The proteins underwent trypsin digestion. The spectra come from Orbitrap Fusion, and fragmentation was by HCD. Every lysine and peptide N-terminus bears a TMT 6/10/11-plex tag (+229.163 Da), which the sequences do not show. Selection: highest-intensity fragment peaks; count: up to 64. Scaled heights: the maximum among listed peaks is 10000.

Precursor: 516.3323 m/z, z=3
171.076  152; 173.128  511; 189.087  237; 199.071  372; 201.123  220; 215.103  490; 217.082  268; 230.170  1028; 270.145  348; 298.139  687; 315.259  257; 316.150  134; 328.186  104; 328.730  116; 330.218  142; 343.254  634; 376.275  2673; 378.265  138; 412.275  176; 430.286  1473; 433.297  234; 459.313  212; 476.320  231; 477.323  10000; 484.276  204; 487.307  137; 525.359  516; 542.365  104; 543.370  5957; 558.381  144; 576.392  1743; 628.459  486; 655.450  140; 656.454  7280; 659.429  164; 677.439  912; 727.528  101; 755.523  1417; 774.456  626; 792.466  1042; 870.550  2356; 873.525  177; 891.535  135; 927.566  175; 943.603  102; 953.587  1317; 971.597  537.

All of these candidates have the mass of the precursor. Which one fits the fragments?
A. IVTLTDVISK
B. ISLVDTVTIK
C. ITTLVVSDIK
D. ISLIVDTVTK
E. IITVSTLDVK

D. Series b and y, matched ions: 7 for A, 4 for B, 3 for C, 13 for D and 4 for E.

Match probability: 0.99
Peaks accounted for:
173.128	SL-CO internal
189.087	DT-CO internal
199.071	DT-H2O internal
201.123	SL internal
215.103	VD internal
217.082	DT internal
230.170	whole tag
298.139	VDT-H2O internal
315.259	a1
316.150	VDT internal
328.186	IVD internal
330.218	y4-H2O^2+
343.254	b1
376.275	y1
412.275	b2-H2O
430.286	b2
459.313	y2-H2O
477.323	y2
525.359	b3-H2O
543.370	b3
558.381	y3-H2O
576.392	y3
628.459	a4
656.454	b4
659.429	y4-H2O
677.439	y4
727.528	a5
755.523	b5
774.456	y5-H2O
792.466	y5
870.550	b6
873.525	y6-H2O
891.535	y6
943.603	a7
953.587	b7-H2O
971.597	b7